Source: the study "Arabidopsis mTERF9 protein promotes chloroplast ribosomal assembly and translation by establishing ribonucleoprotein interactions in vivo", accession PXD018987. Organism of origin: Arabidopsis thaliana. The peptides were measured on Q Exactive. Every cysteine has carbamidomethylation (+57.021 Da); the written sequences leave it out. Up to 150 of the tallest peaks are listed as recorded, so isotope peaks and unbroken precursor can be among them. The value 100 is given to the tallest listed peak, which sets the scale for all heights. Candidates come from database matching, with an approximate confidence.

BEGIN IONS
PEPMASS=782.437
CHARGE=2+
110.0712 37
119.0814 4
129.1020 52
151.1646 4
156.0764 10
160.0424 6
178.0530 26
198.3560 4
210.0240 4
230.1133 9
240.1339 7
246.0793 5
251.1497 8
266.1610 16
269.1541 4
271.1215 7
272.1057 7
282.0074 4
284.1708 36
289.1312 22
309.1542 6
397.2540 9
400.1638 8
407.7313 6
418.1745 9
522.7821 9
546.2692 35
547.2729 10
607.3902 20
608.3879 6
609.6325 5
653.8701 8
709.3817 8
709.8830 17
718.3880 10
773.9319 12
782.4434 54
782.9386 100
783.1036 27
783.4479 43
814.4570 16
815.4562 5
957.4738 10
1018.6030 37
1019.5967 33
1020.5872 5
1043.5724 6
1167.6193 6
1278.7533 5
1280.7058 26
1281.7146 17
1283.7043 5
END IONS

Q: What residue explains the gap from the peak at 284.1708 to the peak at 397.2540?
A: gap=113.0832; residue=leucine or isoleucine (L/I); residue mass=113.0841

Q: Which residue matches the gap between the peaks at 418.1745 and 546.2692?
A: The step is 128.0947; lysine (K) has residue mass 128.0950 and matches it.

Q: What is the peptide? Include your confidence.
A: KECKPNSLPILHK
Certainty: confident

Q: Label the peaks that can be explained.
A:
* 284.1708 = y2+
* 397.2540 = y3+
* 607.3902 = y5+
* 1018.6030 = y9+
* 653.8701 = y11++
* 718.3880 = y12++
* 418.1745 = b3+
* 546.2692 = b4+
* 957.4738 = b8+
* 1167.6193 = b10+
* 1280.7058 = b11+
* 709.3817 = b12++
* 129.1020 = y1-H2O+
* 266.1610 = y2-H2O+
* 709.8830 = y12-NH3++
* 240.1339 = b2-H2O+
* 400.1638 = b3-H2O+
* 782.4434 = precursor++
* 251.1497 = internal LH
* 289.1312 = internal CK
* 110.0712 = imm(H)
* 547.2729 = b4+ M+1
* 608.3879 = y5+ M+1
* 782.9386 = precursor++ M+1
* 783.4479 = precursor++ M+2
* 1019.5967 = y9+ M+1
* 1020.5872 = y9+ M+2
* 1281.7146 = b11+ M+1